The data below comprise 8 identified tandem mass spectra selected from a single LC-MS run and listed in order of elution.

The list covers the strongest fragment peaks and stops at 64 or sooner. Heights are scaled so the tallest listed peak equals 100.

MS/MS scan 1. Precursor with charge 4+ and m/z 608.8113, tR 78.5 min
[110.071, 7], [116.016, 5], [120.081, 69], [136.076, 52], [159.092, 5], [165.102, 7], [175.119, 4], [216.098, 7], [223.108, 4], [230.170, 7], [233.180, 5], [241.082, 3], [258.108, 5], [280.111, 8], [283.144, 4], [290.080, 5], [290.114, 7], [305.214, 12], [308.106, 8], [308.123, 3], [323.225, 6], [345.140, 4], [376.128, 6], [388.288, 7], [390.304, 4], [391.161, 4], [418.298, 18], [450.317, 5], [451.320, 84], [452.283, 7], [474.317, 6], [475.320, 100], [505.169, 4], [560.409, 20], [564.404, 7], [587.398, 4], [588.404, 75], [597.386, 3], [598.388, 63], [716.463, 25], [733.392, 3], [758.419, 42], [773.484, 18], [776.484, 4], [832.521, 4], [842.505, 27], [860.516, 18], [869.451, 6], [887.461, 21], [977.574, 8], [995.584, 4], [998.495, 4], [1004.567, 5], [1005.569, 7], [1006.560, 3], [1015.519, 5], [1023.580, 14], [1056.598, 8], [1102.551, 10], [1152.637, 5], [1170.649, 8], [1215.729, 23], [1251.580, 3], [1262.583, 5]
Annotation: 451.32 is y1; 598.39 is y2; 758.42 is y3; 887.46 is y4; 1015.52 is y5; 1102.55 is y6; 1262.58 is y7; 418.30 is b1; 475.32 is b2; 588.40 is b3; 716.46 is b4; 773.48 is b5; 860.52 is b6; 1023.58 is b7; 1170.65 is b8; 869.45 is y4-18; 998.50 is y5-17; 842.51 is b6-18; 1005.57 is b7-18; 1006.56 is b7-17; 1152.64 is b8-18; 390.30 is a1; 560.41 is a3; 832.52 is a6; 995.58 is a7; 216.10 is internal-SQ; 258.11 is internal-QE; 280.11 is internal-FC[+57.0215]-28; 290.08 is internal-EC[+57.0215]; 290.11 is internal-GSY-18; 308.11 is internal-FC[+57.0215]; 308.12 is internal-GSY; 345.14 is internal-SQE; 376.13 is internal-C[+57.0215]SQ; 505.17 is internal-C[+57.0215]SQE; 120.08 is imm(F); 136.08 is imm(Y); 305.21 is whole tag
Assignment: [+304.2071]-LGIQGSYFC[+57.0215]SQEC[+57.0215]FK[+304.2071]
Estimated confidence: firm, 99%
Other possibilities: none found
Order taken from the database: none

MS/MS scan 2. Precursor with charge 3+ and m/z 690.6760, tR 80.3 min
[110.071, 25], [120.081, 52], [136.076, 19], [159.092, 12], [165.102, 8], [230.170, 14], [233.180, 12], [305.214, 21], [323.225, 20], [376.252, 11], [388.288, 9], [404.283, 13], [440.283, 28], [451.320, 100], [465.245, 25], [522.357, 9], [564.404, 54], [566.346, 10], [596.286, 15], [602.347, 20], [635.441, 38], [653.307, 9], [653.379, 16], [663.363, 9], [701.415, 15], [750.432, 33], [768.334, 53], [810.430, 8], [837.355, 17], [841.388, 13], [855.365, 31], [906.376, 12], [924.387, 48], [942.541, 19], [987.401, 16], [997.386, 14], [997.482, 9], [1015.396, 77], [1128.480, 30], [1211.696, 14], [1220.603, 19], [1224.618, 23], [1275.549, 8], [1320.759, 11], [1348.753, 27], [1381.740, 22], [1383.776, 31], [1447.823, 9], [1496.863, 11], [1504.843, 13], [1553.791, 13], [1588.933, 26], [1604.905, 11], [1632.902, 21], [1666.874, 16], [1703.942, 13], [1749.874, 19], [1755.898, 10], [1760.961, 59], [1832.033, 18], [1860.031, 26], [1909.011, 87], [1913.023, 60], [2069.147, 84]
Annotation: 451.32 is y1; 564.40 is y2; 635.44 is y3; 942.54 is y5; 465.25 is b1; 596.29 is b2; 653.31 is b3; 768.33 is b4; 855.37 is b5; 1015.40 is b6; 1128.48 is b7; 1275.55 is b8; 837.36 is b5-18; 997.39 is b6-18; 987.40 is a6; 120.08 is imm(F); 305.21 is whole tag
Assignment: [+304.2071]-C[+57.0215]MGDSC[+57.0215]IFC[+57.0215]ALK[+304.2071]
Estimated confidence: firm, 99%
Other possibilities: none found
Taxon: Rattus norvegicus
Order taken from the database: none

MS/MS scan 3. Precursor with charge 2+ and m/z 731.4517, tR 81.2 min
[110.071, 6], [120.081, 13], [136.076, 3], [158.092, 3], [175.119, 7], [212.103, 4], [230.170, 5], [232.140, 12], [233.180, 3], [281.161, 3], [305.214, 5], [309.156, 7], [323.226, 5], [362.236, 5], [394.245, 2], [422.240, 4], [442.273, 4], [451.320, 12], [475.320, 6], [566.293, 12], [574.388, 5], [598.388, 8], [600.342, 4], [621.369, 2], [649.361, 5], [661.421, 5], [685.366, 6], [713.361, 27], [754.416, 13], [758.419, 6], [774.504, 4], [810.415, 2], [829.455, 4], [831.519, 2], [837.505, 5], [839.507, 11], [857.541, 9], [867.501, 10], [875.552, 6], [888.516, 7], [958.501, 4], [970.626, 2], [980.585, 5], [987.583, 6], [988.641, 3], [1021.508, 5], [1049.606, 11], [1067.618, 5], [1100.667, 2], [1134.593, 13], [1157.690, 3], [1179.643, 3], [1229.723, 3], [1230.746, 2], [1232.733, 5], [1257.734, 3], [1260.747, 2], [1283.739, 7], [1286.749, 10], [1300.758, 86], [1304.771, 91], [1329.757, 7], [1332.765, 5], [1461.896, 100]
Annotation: 175.12 is y1; 232.14 is y2; 888.52 is y8; 987.58 is y9; 1100.67 is y10; 362.24 is b1; 475.32 is b2; 574.39 is b3; 661.42 is b4; 774.50 is b5; 875.55 is b6; 988.64 is b7; 158.09 is y1-17; 857.54 is b6-18; 970.63 is b7-18; 1461.90 is prec; 305.21 is whole tag
Assignment: [+304.2071]-GIVSITLIEGR
Estimated confidence: good, 90%
Other possibilities: none found
Taxon: Rattus norvegicus
Order taken from the database: I8-E9
Probable co-eluting peptide: [+304.2071]-NM[+15.9949]FPPNLVEAC[+57.0215]FK[+304.2071] (3+), giving 451.32 is y1; 566.29 is b2; 598.39 is y2; 713.36 is b3; 758.42 is y3; 810.42 is b4; 829.46 is y4; 958.50 is y5; 1021.51 is b6; 1134.59 is b7

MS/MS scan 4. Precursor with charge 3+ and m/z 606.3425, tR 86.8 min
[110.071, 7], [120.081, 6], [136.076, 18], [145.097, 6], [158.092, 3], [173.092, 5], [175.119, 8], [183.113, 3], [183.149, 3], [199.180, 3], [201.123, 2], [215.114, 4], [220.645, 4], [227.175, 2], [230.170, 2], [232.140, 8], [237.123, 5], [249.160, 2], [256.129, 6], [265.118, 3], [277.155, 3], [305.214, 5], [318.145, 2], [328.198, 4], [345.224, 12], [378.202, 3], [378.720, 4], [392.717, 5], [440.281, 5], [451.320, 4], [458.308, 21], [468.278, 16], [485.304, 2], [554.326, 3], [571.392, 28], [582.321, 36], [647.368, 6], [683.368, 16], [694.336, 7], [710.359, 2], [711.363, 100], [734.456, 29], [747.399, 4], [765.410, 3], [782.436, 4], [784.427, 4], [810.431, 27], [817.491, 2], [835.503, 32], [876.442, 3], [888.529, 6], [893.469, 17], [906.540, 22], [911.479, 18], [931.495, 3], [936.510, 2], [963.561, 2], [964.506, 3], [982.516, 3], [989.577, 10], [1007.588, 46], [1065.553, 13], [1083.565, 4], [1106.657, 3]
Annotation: 175.12 is y1; 232.14 is y2; 345.22 is y3; 458.31 is y4; 571.39 is y5; 734.46 is y6; 835.50 is y7; 906.54 is y8; 1007.59 is y9; 1106.66 is y10; 468.28 is b1; 582.32 is b2; 711.36 is b3; 810.43 is b4; 911.48 is b5; 982.52 is b6; 1083.57 is b7; 158.09 is y1-17; 215.11 is y2-17; 328.20 is y3-17; 817.49 is y7-18; 888.53 is y8-18; 989.58 is y9-18; 694.34 is b3-17; 893.47 is b5-18; 964.51 is b6-18; 1065.55 is b7-18; 440.28 is a1; 554.33 is a2; 683.37 is a3; 782.44 is a4; 145.10 is internal-TA-28; 173.09 is internal-TA; 183.11 is internal-VT-18; 199.18 is internal-LL-28; 201.12 is internal-VT; 227.18 is internal-LL; 237.12 is internal-TY-28; 249.16 is internal-YL-28; 265.12 is internal-TY; 277.16 is internal-YL; 378.20 is internal-TYL; 136.08 is imm(Y); 305.21 is whole tag
Assignment: [+304.2071]-YNEVTATYLLLGR
Estimated confidence: firm, 99%
Other possibilities: none found
Taxon: Rattus norvegicus
Order taken from the database: none

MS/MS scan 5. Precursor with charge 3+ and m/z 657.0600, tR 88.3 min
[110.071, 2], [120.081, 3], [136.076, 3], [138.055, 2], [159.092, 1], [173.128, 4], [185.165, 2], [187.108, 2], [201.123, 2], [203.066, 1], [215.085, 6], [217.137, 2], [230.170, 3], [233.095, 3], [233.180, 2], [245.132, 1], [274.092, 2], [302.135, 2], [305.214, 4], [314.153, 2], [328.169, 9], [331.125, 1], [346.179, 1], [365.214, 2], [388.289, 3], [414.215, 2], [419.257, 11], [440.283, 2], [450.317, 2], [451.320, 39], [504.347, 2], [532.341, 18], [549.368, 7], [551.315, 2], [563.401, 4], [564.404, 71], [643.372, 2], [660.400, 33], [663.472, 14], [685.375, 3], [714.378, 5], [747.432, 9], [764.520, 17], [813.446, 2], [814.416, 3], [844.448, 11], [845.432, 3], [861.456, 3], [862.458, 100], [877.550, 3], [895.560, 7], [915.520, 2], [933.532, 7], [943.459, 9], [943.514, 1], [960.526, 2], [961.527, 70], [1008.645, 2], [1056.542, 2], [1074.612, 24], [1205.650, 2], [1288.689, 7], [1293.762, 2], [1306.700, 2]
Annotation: 451.32 is y1; 564.40 is y2; 663.47 is y3; 764.52 is y4; 895.56 is y5; 1008.65 is y6; 419.26 is b1; 532.34 is b2; 660.40 is b3; 747.43 is b4; 862.46 is b5; 961.53 is b6; 1074.61 is b7; 1205.65 is b8; 1306.70 is b9; 877.55 is y5-18; 643.37 is b3-17; 844.45 is b5-18; 845.43 is b5-17; 943.51 is b6-18; 1288.69 is b9-18; 504.35 is a2; 933.53 is a6; 173.13 is internal-TV-28; 201.12 is internal-TV; 203.07 is internal-SD; 215.09 is internal-MT-18; 217.14 is internal-LM-28; 233.10 is internal-MT; 245.13 is internal-LM; 302.14 is internal-SDV; 328.17 is internal-LMT-18; 331.13 is internal-QSD; 346.18 is internal-LMT; 305.21 is whole tag
Assignment: [+304.2071]-NLQSDVLMTVIK[+304.2071]
Estimated confidence: firm, 99%
Other possibilities: none found
Taxon: Rattus norvegicus
Order taken from the database: none

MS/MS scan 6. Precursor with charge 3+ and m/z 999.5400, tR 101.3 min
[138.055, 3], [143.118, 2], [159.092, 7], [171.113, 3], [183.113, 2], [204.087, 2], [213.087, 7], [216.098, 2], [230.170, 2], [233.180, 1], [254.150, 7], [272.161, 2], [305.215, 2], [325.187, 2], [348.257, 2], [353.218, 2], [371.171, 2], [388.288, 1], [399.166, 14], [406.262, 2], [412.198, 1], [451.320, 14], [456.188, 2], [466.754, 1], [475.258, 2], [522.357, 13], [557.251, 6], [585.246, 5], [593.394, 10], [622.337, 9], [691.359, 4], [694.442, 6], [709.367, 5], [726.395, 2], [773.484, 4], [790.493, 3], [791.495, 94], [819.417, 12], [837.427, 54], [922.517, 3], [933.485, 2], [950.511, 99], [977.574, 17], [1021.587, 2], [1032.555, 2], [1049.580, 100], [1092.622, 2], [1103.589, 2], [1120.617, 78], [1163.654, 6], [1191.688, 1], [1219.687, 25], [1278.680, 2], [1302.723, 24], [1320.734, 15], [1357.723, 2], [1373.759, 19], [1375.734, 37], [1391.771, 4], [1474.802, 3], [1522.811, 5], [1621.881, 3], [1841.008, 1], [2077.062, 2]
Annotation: 451.32 is y1; 522.36 is y2; 593.39 is y3; 694.44 is y4; 791.50 is y5; 977.57 is y6; 1163.65 is y7; 1278.68 is y8; 1375.73 is y9; 1474.80 is y10; 406.26 is b1; 622.34 is b3; 709.37 is b4; 837.43 is b5; 950.51 is b6; 1049.58 is b7; 1120.62 is b8; 1219.69 is b9; 1320.73 is b10; 1391.77 is b11; 1522.81 is b12; 1621.88 is b13; 773.48 is y5-18; 1357.72 is y9-18; 691.36 is b4-18; 819.42 is b5-18; 933.49 is b6-17; 1032.56 is b7-17; 1103.59 is b8-17; 1302.72 is b10-18; 1373.76 is b11-18; 922.52 is a6; 1021.59 is a7; 1092.62 is a8; 1191.69 is a9; 143.12 is internal-VA-28; 171.11 is internal-VA; 213.09 is internal-PD; 216.10 is internal-SQ; 254.15 is internal-AVT-18; 272.16 is internal-AVT; 399.17 is internal-PDW; 585.25 is internal-PDWW; 159.09 is imm(W); 305.22 is whole tag
Assignment: [+304.2071]-TSESQLVAVTAMVPDWWPTAAK[+304.2071]
Estimated confidence: firm, 99%
Other possibilities: none found
Taxon: Rattus norvegicus
Order taken from the database: S2-E3

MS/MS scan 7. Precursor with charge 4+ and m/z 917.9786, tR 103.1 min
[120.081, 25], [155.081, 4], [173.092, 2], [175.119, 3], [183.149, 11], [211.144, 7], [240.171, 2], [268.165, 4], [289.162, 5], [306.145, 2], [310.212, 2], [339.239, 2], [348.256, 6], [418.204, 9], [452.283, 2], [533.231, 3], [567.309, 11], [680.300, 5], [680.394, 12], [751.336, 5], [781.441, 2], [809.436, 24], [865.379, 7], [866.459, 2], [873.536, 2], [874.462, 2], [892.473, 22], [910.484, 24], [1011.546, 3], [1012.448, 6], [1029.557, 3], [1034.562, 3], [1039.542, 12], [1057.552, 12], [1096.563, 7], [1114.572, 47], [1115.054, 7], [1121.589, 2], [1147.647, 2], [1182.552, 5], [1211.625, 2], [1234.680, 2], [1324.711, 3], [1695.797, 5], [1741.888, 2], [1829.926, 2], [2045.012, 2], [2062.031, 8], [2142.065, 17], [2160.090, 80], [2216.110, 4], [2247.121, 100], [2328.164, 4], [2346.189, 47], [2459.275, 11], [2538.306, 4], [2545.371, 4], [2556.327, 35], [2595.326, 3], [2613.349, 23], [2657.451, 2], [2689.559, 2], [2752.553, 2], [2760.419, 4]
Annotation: 175.12 is y1; 289.16 is y2; 418.20 is y3; 533.23 is y4; 680.30 is y5; 751.34 is y6; 865.38 is y7; 1012.45 is y8; 1182.55 is y10; 1695.80 is y15; 2062.03 is y18; 452.28 is b1; 567.31 is b2; 680.39 is b3; 809.44 is b4; 910.48 is b5; 1057.55 is b6; 1114.57 is b7; 1211.63 is b8; 1324.71 is b9; 2657.45 is b22; 2045.01 is y18-17; 2142.07 is y19-17; 1115.05 is y20-17^2; 2328.16 is y21-17; 2538.31 is y23-17; 2595.33 is y24-17; 892.47 is b5-18; 1039.54 is b6-18; 1096.56 is b7-18; 781.44 is a4; 1029.56 is a6; 155.08 is internal-GP; 183.15 is internal-PL-28; 211.14 is internal-PL; 268.17 is internal-GPL; 306.15 is internal-TFG; 310.21 is internal-PLV; 120.08 is imm(F)
Assignment: [+304.2071]-FDLETFGPLVSPPIRPSLSEGLFNAFDENR
Estimated confidence: firm, 99%
Other possibilities: none found
Taxon: Rattus norvegicus
Order taken from the database: V10-P12, P13-R15, P16-E20, G21-L22

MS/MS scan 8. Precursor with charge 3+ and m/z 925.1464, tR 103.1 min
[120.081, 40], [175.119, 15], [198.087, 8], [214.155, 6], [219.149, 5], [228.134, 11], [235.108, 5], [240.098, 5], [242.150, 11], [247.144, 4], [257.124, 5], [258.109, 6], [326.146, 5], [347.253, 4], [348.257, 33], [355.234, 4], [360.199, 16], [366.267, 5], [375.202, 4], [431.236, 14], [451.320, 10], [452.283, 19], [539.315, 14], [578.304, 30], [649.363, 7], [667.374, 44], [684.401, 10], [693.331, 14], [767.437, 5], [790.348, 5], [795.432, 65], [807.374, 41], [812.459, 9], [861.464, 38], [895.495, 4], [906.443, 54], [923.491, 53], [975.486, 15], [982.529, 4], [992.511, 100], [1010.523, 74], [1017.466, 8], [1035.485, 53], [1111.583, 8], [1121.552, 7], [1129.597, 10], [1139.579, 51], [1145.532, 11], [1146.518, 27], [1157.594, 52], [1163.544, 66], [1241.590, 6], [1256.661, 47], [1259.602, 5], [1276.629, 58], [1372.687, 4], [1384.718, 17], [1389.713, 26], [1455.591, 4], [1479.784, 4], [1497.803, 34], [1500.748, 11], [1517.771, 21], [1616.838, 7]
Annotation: 175.12 is y1; 360.20 is y3; 431.24 is y4; 578.30 is y5; 693.33 is y6; 807.37 is y7; 906.44 is y8; 1035.49 is y9; 1163.54 is y10; 1276.63 is y11; 1389.71 is y12; 1517.77 is y13; 1616.84 is y14; 452.28 is b1; 539.32 is b2; 667.37 is b3; 795.43 is b4; 923.49 is b5; 1010.52 is b6; 1157.59 is b7; 1256.66 is b8; 1384.72 is b9; 1497.80 is b10; 790.35 is y7-17; 1017.47 is y9-18; 1145.53 is y10-18; 1146.52 is y10-17; 1259.60 is y11-17; 1372.69 is y12-17; 1500.75 is y13-17; 649.36 is b3-18; 992.51 is b6-18; 1139.58 is b7-18; 1479.78 is b10-18; 767.44 is a4; 895.50 is a5; 982.53 is a6; 1129.60 is a7; 214.16 is internal-QL-28; 219.15 is internal-FV-28; 228.13 is internal-VQ; 235.11 is internal-SF; 240.10 is internal-QE-18; 242.15 is internal-QL; 247.14 is internal-FV; 257.12 is internal-QQ; 258.11 is internal-QE; 355.23 is internal-QLL; 375.20 is internal-FVQ; 120.08 is imm(F)
Assignment: [+304.2071]-FSQQQSFVQLLQEVNDFAGQR
Estimated confidence: firm, 99%
Other possibilities: none found
Order taken from the database: G19-Q20

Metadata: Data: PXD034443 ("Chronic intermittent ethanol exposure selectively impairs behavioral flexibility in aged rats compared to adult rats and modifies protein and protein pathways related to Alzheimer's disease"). Organism(s): Rattus norvegicus. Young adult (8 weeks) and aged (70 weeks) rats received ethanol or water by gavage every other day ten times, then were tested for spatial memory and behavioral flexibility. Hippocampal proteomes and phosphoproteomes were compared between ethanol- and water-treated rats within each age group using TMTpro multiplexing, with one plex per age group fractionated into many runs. The sample: material: hippocampus; time: aged (70 weeks old at start); tmt mix: ethanol gavage and water gavage rats; fraction: 11. Protein digestion was performed with trypsin. Which instrument? Q Exactive HF.